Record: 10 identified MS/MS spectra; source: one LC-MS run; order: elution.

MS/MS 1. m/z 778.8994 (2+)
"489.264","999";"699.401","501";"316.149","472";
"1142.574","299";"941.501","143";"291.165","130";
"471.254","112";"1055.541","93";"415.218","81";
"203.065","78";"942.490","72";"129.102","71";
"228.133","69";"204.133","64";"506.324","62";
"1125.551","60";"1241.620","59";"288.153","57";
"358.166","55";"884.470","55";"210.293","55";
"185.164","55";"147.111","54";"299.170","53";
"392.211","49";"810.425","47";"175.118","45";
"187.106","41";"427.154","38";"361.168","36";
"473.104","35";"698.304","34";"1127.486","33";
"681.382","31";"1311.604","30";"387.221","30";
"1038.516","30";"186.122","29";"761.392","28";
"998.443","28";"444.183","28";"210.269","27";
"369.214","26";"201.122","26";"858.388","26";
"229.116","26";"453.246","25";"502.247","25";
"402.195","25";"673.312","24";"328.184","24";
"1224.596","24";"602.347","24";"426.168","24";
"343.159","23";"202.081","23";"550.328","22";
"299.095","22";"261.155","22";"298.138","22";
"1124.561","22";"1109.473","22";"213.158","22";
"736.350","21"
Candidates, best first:
  SDIVSNGGQPLPTSGK	99%
Calculated mass: 1555.7842 Da
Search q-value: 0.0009
Stretches of unproven order: S1-D2, G8-Q9
Annotation:
"489.264","999" y5;"699.401","501" y7;"316.149","472" b3;
"1142.574","299" y12;"941.501","143" y10;"291.165","130" y3;
"471.254","112" y10^2;"1055.541","93" y11;"415.218","81" b4;
"203.065","78" b2;"942.490","72" ?;"129.102","71" y1-H2O;
"228.133","69" ?;"204.133","64" y2;"506.324","62" ?;
"1125.551","60" y12-NH3;"1241.620","59" ?;"288.153","57" a3;
"358.166","55" ?;"884.470","55" y9;"210.293","55" ?;
"185.164","55" internal-IV-CO;"147.111","54" y1;"299.170","53" ?;
"392.211","49" y4;"810.425","47" y8-NH3;"175.118","45" ?;
"187.106","41" y2-NH3;"427.154","38" ?;"361.168","36" ?;
"473.104","35" ?;"698.304","34" ?;"1127.486","33" ?;
"681.382","31" y7-H2O;"1311.604","30" ?;"387.221","30" a4;
"1038.516","30" y11-NH3;"186.122","29" y2-H2O;"761.392","28" ?;
"998.443","28" ?;"444.183","28" ?;"210.269","27" ?;
"369.214","26" ?;"201.122","26" internal-DI-CO;"858.388","26" b9;
"229.116","26" internal-DI;"453.246","25" ?;"502.247","25" b5;
"402.195","25" ?;"673.312","24" b7;"328.184","24" internal-DIV;
"1224.596","24" ?;"602.347","24" y6;"426.168","24" ?;
"343.159","23" internal-PTSG;"202.081","23" internal-SN;"550.328","22" ?;
"299.095","22" ?;"261.155","22" ?;"298.138","22" b3-H2O;
"1124.561","22" y12-H2O;"1109.473","22" ?;"213.158","22" internal-IV;
"736.350","21" ?

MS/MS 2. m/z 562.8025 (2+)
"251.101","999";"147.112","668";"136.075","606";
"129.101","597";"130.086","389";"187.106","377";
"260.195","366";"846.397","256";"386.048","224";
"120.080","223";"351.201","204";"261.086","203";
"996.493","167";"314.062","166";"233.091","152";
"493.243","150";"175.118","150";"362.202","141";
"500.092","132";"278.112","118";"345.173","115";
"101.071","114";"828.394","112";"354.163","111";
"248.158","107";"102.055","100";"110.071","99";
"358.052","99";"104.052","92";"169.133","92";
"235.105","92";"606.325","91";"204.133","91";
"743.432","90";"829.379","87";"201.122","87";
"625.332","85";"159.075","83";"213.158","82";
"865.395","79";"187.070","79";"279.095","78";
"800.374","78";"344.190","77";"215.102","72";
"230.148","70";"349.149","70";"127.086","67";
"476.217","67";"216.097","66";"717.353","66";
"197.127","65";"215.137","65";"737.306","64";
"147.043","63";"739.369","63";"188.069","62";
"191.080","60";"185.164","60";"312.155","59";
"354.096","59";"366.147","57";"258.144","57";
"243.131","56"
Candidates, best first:
  KPVDFYDLK	98%
Calculated mass: 1123.5914 Da
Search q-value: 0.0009
Stretches of unproven order: P2-V3, D4-D7
Annotation:
"251.101","999" ?;"147.112","668" y1;"136.075","606" Y immonium;
"129.101","597" y1-H2O;"130.086","389" y1-NH3;"187.106","377" ?;
"260.195","366" y2;"846.397","256" ?;"386.048","224" ?;
"120.080","223" F immonium;"351.201","204" ?;"261.086","203" ?;
"996.493","167" y8;"314.062","166" ?;"233.091","152" ?;
"493.243","150" ?;"175.118","150" ?;"362.202","141" ?;
"500.092","132" ?;"278.112","118" ?;"345.173","115" ?;
"101.071","114" ?;"828.394","112" ?;"354.163","111" ?;
"248.158","107" ?;"102.055","100" ?;"110.071","99" ?;
"358.052","99" ?;"104.052","92" ?;"169.133","92" ?;
"235.105","92" ?;"606.325","91" ?;"204.133","91" ?;
"743.432","90" ?;"829.379","87" ?;"201.122","87" ?;
"625.332","85" ?;"159.075","83" ?;"213.158","82" ?;
"865.395","79" b7;"187.070","79" ?;"279.095","78" ?;
"800.374","78" y6;"344.190","77" ?;"215.102","72" ?;
"230.148","70" ?;"349.149","70" ?;"127.086","67" ?;
"476.217","67" ?;"216.097","66" ?;"717.353","66" ?;
"197.127","65" ?;"215.137","65" ?;"737.306","64" internal-PVDFYD;
"147.043","63" ?;"739.369","63" ?;"188.069","62" ?;
"191.080","60" ?;"185.164","60" ?;"312.155","59" internal-PVD;
"354.096","59" ?;"366.147","57" ?;"258.144","57" ?;
"243.131","56" ?

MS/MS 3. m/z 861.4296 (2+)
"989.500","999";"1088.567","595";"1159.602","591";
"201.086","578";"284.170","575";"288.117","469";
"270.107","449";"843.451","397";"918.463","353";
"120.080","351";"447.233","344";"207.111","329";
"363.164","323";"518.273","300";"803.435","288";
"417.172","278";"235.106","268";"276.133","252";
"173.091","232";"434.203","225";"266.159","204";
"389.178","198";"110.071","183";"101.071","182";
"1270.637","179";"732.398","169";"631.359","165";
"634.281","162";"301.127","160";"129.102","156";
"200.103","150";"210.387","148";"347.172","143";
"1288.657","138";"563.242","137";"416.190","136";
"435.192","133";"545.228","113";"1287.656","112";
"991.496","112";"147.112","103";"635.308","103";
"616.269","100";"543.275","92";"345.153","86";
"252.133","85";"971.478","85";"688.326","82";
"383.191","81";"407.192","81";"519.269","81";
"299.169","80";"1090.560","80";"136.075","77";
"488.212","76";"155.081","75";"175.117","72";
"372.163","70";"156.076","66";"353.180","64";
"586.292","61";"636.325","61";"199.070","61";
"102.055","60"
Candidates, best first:
  AESFQAVADATLAYHK	99%
Calculated mass: 1720.8420 Da
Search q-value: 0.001
Stretches of unproven order: A1-E2
Annotation:
"989.500","999" y9;"1088.567","595" y10;"1159.602","591" y11;
"201.086","578" b2;"284.170","575" y2;"288.117","469" b3;
"270.107","449" b3-H2O;"843.451","397" ?;"918.463","353" y8;
"120.080","351" F immonium;"447.233","344" y3;"207.111","329" internal-SF-CO;
"363.164","323" internal-SFQ;"518.273","300" y4;"803.435","288" y7;
"417.172","278" b4-H2O;"235.106","268" internal-SF;"276.133","252" internal-FQ;
"173.091","232" a2;"434.203","225" internal-SFQA;"266.159","204" y2-H2O;
"389.178","198" ?;"110.071","183" H immonium;"101.071","182" Q immonium;
"1270.637","179" y12-NH3;"732.398","169" y6;"631.359","165" y5;
"634.281","162" b6;"301.127","160" internal-YH;"129.102","156" y1-H2O;
"200.103","150" internal-QA;"210.387","148" ?;"347.172","143" internal-FQA;
"1288.657","138" y12 13C;"563.242","137" b5;"416.190","136" ?;
"435.192","133" ?;"545.228","113" b5-H2O;"1287.656","112" y12;
"991.496","112" ?;"147.112","103" y1;"635.308","103" ?;
"616.269","100" b6-H2O;"543.275","92" ?;"345.153","86" internal-SFQ-H2O;
"252.133","85" ?;"971.478","85" y9-H2O;"688.326","82" ?;
"383.191","81" ?;"407.192","81" ?;"519.269","81" ?;
"299.169","80" internal-QAV;"1090.560","80" ?;"136.075","77" Y immonium;
"488.212","76" ?;"155.081","75" ?;"175.117","72" ?;
"372.163","70" internal-AYH;"156.076","66" ?;"353.180","64" ?;
"586.292","61" ?;"636.325","61" ?;"199.070","61" ?;
"102.055","60" E immonium

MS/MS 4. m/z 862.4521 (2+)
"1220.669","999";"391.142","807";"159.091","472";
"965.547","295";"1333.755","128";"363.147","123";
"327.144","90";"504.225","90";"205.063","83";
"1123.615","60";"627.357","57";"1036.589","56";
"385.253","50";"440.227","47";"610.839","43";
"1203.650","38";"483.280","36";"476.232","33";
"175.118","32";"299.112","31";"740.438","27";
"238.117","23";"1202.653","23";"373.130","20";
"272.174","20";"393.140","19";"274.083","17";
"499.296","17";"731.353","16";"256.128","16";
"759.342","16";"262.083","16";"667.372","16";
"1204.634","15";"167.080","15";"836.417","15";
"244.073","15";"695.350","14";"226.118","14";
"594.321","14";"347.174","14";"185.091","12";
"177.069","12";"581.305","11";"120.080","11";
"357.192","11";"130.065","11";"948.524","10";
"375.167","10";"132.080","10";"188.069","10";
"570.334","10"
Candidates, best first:
  M[+15.9949]GWLPSAPQLGANPLR	99%
Calculated mass: 1722.8876 Da
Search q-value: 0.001
Stretches of unproven order: M1-G2, P8-Q9, P14-L15
Annotation:
"1220.669","999" y12;"391.142","807" b3;"159.091","472" W immonium;
"965.547","295" y9;"1333.755","128" y13;"363.147","123" a3;
"327.144","90" b3-CH4SO;"504.225","90" b4;"205.063","83" b2;
"1123.615","60" y11;"627.357","57" y6;"1036.589","56" y10;
"385.253","50" y3;"440.227","47" b4-CH4SO;"610.839","43" y12^2;
"1203.650","38" y12-NH3;"483.280","36" y9^2;"476.232","33" a4;
"175.118","32" y1;"299.112","31" ?;"740.438","27" y7;
"238.117","23" internal-PSA-H2O;"1202.653","23" y12-H2O;"373.130","20" b3-H2O;
"272.174","20" ?;"393.140","19" ?;"274.083","17" ?;
"499.296","17" y4;"731.353","16" a7;"256.128","16" internal-PSA;
"759.342","16" b7;"262.083","16" ?;"667.372","16" y13^2;
"1204.634","15" ?;"167.080","15" internal-PS-H2O;"836.417","15" ?;
"244.073","15" ?;"695.350","14" b7-CH4SO;"226.118","14" internal-PQ;
"594.321","14" internal-PSAPQL;"347.174","14" ?;"185.091","12" internal-PS;
"177.069","12" a2;"581.305","11" internal-PQLGAN;"120.080","11" ?;
"357.192","11" internal-GWL;"130.065","11" ?;"948.524","10" y9-NH3;
"375.167","10" ?;"132.080","10" ?;"188.069","10" ?;
"570.334","10" y5

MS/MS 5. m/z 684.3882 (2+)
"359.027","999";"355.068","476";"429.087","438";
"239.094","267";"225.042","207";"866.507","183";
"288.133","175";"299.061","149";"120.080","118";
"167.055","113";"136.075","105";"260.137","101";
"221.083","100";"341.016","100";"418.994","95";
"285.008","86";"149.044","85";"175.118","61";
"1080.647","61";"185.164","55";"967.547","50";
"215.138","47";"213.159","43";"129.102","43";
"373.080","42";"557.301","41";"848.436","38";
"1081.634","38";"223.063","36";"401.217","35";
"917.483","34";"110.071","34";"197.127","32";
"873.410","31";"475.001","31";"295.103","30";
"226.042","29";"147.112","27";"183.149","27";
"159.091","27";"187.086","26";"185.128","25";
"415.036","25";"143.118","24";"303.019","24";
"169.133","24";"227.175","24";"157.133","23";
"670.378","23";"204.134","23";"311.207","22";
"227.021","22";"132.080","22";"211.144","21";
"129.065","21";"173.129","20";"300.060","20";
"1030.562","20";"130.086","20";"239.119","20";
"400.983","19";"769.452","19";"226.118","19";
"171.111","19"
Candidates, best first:
  TWLTPVLGPVER	90%
Calculated mass: 1366.7609 Da
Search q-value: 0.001
Stretches of unproven order: T1-W2, G8-E11
Annotation:
"359.027","999" ?;"355.068","476" ?;"429.087","438" ?;
"239.094","267" ?;"225.042","207" ?;"866.507","183" y8;
"288.133","175" b2;"299.061","149" ?;"120.080","118" ?;
"167.055","113" ?;"136.075","105" ?;"260.137","101" a2;
"221.083","100" ?;"341.016","100" ?;"418.994","95" ?;
"285.008","86" ?;"149.044","85" ?;"175.118","61" y1;
"1080.647","61" y10;"185.164","55" ?;"967.547","50" y9;
"215.138","47" ?;"213.159","43" ?;"129.102","43" ?;
"373.080","42" ?;"557.301","41" y5;"848.436","38" ?;
"1081.634","38" ?;"223.063","36" ?;"401.217","35" b3;
"917.483","34" ?;"110.071","34" ?;"197.127","32" ?;
"873.410","31" ?;"475.001","31" ?;"295.103","30" ?;
"226.042","29" ?;"147.112","27" ?;"183.149","27" ?;
"159.091","27" W immonium;"187.086","26" ?;"185.128","25" ?;
"415.036","25" ?;"143.118","24" ?;"303.019","24" ?;
"169.133","24" ?;"227.175","24" ?;"157.133","23" ?;
"670.378","23" y6;"204.134","23" ?;"311.207","22" ?;
"227.021","22" ?;"132.080","22" ?;"211.144","21" ?;
"129.065","21" ?;"173.129","20" ?;"300.060","20" ?;
"1030.562","20" ?;"130.086","20" ?;"239.119","20" ?;
"400.983","19" ?;"769.452","19" y7;"226.118","19" ?;
"171.111","19" ?

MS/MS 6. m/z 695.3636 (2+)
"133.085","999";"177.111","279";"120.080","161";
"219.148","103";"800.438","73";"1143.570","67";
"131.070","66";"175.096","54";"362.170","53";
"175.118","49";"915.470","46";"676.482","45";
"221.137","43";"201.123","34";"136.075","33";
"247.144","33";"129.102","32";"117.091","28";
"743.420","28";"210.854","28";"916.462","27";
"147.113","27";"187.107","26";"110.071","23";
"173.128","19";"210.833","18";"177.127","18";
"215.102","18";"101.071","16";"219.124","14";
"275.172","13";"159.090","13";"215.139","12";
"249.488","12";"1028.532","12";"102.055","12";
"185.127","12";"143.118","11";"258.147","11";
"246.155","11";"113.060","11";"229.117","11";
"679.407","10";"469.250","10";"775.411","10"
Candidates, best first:
  FVDLDGPTWLAR	99%
Calculated mass: 1388.7089 Da
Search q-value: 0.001
Stretches of unproven order: F1-V2, P7-L10
Annotation:
"133.085","999" ?;"177.111","279" ?;"120.080","161" F immonium;
"219.148","103" a2;"800.438","73" y7;"1143.570","67" y10;
"131.070","66" ?;"175.096","54" ?;"362.170","53" b3;
"175.118","49" y1;"915.470","46" y8;"676.482","45" ?;
"221.137","43" ?;"201.123","34" ?;"136.075","33" ?;
"247.144","33" b2;"129.102","32" ?;"117.091","28" ?;
"743.420","28" y6;"210.854","28" ?;"916.462","27" ?;
"147.113","27" ?;"187.107","26" ?;"110.071","23" ?;
"173.128","19" ?;"210.833","18" ?;"177.127","18" ?;
"215.102","18" ?;"101.071","16" ?;"219.124","14" ?;
"275.172","13" ?;"159.090","13" W immonium;"215.139","12" ?;
"249.488","12" ?;"1028.532","12" y9;"102.055","12" ?;
"185.127","12" ?;"143.118","11" ?;"258.147","11" ?;
"246.155","11" y2;"113.060","11" ?;"229.117","11" ?;
"679.407","10" ?;"469.250","10" ?;"775.411","10" ?

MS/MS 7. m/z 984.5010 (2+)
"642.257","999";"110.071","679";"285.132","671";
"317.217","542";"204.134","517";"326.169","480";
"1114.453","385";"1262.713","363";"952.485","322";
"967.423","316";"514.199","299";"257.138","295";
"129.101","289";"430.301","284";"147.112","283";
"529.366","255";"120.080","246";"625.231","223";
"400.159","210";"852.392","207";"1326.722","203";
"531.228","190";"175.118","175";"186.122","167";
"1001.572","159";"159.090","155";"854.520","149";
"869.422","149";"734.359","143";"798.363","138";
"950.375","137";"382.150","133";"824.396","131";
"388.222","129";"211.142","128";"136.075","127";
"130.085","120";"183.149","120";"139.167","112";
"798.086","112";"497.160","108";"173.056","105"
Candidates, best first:
  HFDNQPIDM[+15.9949]PLDVLLGK	99%
Calculated mass: 1966.9822 Da
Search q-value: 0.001
Stretches of unproven order: H1-F2, P6-I7, P10-D12
Annotation:
"642.257","999" b5;"110.071","679" H immonium;"285.132","671" b2;
"317.217","542" y3;"204.134","517" y2;"326.169","480" internal-PID;
"1114.453","385" b9;"1262.713","363" ?;"952.485","322" prec-CH4SO^2;
"967.423","316" b8;"514.199","299" b4;"257.138","295" a2;
"129.101","289" y1-H2O;"430.301","284" y4;"147.112","283" y1;
"529.366","255" y5;"120.080","246" F immonium;"625.231","223" b5-NH3;
"400.159","210" b3;"852.392","207" b7;"1326.722","203" y12;
"531.228","190" ?;"175.118","175" ?;"186.122","167" y2-H2O;
"1001.572","159" y9;"159.090","155" ?;"854.520","149" y8;
"869.422","149" ?;"734.359","143" ?;"798.363","138" ?;
"950.375","137" ?;"382.150","133" b3-H2O;"824.396","131" a7;
"388.222","129" ?;"211.142","128" internal-PI;"136.075","127" ?;
"130.085","120" y1-NH3;"183.149","120" internal-PI-CO;"139.167","112" ?;
"798.086","112" ?;"497.160","108" ?;"173.056","105" ?

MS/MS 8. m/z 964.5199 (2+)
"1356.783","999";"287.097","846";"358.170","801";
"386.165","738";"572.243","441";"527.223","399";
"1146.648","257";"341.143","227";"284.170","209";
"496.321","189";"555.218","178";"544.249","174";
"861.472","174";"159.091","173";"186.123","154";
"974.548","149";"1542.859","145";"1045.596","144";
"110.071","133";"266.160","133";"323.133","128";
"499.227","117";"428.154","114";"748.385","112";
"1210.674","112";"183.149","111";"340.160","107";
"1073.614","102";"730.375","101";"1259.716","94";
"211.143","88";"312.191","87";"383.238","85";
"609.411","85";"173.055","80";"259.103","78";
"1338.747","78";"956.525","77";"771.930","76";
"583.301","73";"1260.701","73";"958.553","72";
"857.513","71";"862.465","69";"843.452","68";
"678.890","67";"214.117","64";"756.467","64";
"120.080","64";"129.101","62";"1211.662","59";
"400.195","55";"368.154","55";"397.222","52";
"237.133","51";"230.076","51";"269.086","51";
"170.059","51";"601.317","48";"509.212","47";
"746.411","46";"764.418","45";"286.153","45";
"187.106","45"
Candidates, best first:
  GDNVWPITSTTFILVHK	99%
Calculated mass: 1927.0203 Da
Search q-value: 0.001
Stretches of unproven order: G1-D2, S9-T10, H16-K17
Annotation:
"1356.783","999" y12;"287.097","846" b3;"358.170","801" a4;
"386.165","738" b4;"572.243","441" b5;"527.223","399" ?;
"1146.648","257" y10;"341.143","227" ?;"284.170","209" y2;
"496.321","189" y4;"555.218","178" b5-NH3;"544.249","174" a5;
"861.472","174" ?;"159.091","173" W immonium;"186.123","154" internal-NV-CO;
"974.548","149" ?;"1542.859","145" y13;"1045.596","144" y9;
"110.071","133" H immonium;"266.160","133" y2-H2O;"323.133","128" ?;
"499.227","117" ?;"428.154","114" ?;"748.385","112" ?;
"1210.674","112" ?;"183.149","111" internal-PI-CO;"340.160","107" ?;
"1073.614","102" ?;"730.375","101" ?;"1259.716","94" y11;
"211.143","88" internal-PI;"312.191","87" internal-PIT;"383.238","85" y3;
"609.411","85" y5;"173.055","80" b2;"259.103","78" a3;
"1338.747","78" ?;"956.525","77" ?;"771.930","76" y13^2;
"583.301","73" ?;"1260.701","73" ?;"958.553","72" ?;
"857.513","71" y7;"862.465","69" ?;"843.452","68" ?;
"678.890","67" y12^2;"214.117","64" internal-NV;"756.467","64" y6;
"120.080","64" F immonium;"129.101","62" y1-H2O;"1211.662","59" ?;
"400.195","55" internal-NVW;"368.154","55" b4-H2O;"397.222","52" internal-WPI;
"237.133","51" internal-VH;"230.076","51" internal-DN;"269.086","51" b3-H2O;
"170.059","51" ?;"601.317","48" internal-PITSTT;"509.212","47" ?;
"746.411","46" ?;"764.418","45" ?;"286.153","45" internal-VW;
"187.106","45" ?

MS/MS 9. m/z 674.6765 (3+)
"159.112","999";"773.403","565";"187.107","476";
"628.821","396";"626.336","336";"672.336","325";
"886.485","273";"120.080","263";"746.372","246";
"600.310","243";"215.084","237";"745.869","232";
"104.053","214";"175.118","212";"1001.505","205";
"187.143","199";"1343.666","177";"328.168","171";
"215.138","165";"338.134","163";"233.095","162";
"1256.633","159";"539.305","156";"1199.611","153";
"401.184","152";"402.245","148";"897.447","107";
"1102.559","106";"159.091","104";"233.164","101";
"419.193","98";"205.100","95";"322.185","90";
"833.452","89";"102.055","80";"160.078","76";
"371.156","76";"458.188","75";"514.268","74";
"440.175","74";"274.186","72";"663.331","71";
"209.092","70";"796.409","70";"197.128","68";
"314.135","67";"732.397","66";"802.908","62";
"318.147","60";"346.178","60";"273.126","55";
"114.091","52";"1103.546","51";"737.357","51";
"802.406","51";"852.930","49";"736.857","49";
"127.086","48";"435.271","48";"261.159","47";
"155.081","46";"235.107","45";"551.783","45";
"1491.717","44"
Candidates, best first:
  SVMTLFSGPTDIFSHQVR	99%
Calculated mass: 2021.0040 Da
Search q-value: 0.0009
Stretches of unproven order: S1-V2
Annotation:
"159.112","999" a2;"773.403","565" y6;"187.107","476" b2;
"628.821","396" y11^2;"626.336","336" y5;"672.336","325" y12^2;
"886.485","273" y7;"120.080","263" F immonium;"746.372","246" y13^2 13C;
"600.310","243" y10^2;"215.084","237" internal-MT-H2O;"745.869","232" y13^2;
"104.053","214" M immonium;"175.118","212" y1;"1001.505","205" y8;
"187.143","199" internal-TL-CO;"1343.666","177" y12;"328.168","171" internal-MTL-H2O;
"215.138","165" internal-TL;"338.134","163" ?;"233.095","162" internal-MT;
"1256.633","159" y11;"539.305","156" y4;"1199.611","153" y10;
"401.184","152" b4-H2O;"402.245","148" y3;"897.447","107" ?;
"1102.559","106" y9;"159.091","104" ?;"233.164","101" internal-LF-CO;
"419.193","98" b4;"205.100","95" internal-MT-CO;"322.185","90" ?;
"833.452","89" ?;"102.055","80" ?;"160.078","76" ?;
"371.156","76" internal-GPTD;"458.188","75" ?;"514.268","74" b5-H2O;
"440.175","74" ?;"274.186","72" y2;"663.331","71" y12-H2O^2;
"209.092","70" ?;"796.409","70" ?;"197.128","68" internal-TL-H2O;
"314.135","67" internal-PTD;"732.397","66" ?;"802.908","62" y14^2 13C;
"318.147","60" b3;"346.178","60" internal-MTL;"273.126","55" ?;
"114.091","52" ?;"1103.546","51" ?;"737.357","51" y13-NH3^2;
"802.406","51" y14^2;"852.930","49" y15^2;"736.857","49" ?;
"127.086","48" internal-GP-CO;"435.271","48" ?;"261.159","47" internal-LF;
"155.081","46" internal-GP;"235.107","45" internal-FS;"551.783","45" y9^2;
"1491.717","44" ?

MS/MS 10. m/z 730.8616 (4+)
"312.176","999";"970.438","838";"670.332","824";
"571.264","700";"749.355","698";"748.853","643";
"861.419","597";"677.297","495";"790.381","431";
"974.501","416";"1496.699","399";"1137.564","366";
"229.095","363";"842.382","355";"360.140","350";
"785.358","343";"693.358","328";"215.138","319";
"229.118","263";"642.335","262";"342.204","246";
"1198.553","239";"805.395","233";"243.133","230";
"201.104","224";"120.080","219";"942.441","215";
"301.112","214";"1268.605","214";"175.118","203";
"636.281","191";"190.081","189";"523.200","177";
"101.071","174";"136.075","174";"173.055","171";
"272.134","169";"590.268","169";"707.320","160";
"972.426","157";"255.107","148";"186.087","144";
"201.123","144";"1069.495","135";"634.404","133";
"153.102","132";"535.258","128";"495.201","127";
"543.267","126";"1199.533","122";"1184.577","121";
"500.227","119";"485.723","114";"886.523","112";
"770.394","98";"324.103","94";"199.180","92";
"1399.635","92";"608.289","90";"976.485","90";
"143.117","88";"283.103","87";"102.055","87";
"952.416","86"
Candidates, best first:
  DRPMAVNGQVVIQPM[+15.9949]MYLALSYDHR	90%
  DRPMAVNGQVVIQPMM[+15.9949]YLALSYDHR	5%
These differ only in where the modification sits.
Calculated mass: 2919.4194 Da
Stretches of unproven order: D1-R2, P3-M4, N7-Q9, V10-M15, Y22-D23
Annotation, assuming the first:
"312.176","999" y2;"970.438","838" ?;"670.332","824" b6;
"571.264","700" b5;"749.355","698" ?;"748.853","643" ?;
"861.419","597" y7;"677.297","495" y5;"790.381","431" y6;
"974.501","416" y8;"1496.699","399" ?;"1137.564","366" y9;
"229.095","363" ?;"842.382","355" ?;"360.140","350" ?;
"785.358","343" ?;"693.358","328" ?;"215.138","319" ?;
"229.118","263" ?;"642.335","262" a6;"342.204","246" ?;
"1198.553","239" ?;"805.395","233" ?;"243.133","230" ?;
"201.104","224" ?;"120.080","219" ?;"942.441","215" ?;
"301.112","214" ?;"1268.605","214" y10;"175.118","203" y1;
"636.281","191" ?;"190.081","189" ?;"523.200","177" ?;
"101.071","174" Q immonium;"136.075","174" Y immonium;"173.055","171" ?;
"272.134","169" b2;"590.268","169" y4;"707.320","160" ?;
"972.426","157" ?;"255.107","148" b2-NH3;"186.087","144" ?;
"201.123","144" ?;"1069.495","135" ?;"634.404","133" ?;
"153.102","132" ?;"535.258","128" ?;"495.201","127" ?;
"543.267","126" a5;"1199.533","122" ?;"1184.577","121" ?;
"500.227","119" b4;"485.723","114" ?;"886.523","112" ?;
"770.394","98" ?;"324.103","94" ?;"199.180","92" ?;
"1399.635","92" ?;"608.289","90" ?;"976.485","90" y16^2;
"143.117","88" ?;"283.103","87" ?;"102.055","87" ?;
"952.416","86" ?

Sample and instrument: Enzyme: trypsin. Spectrometer: Q Exactive HF-X.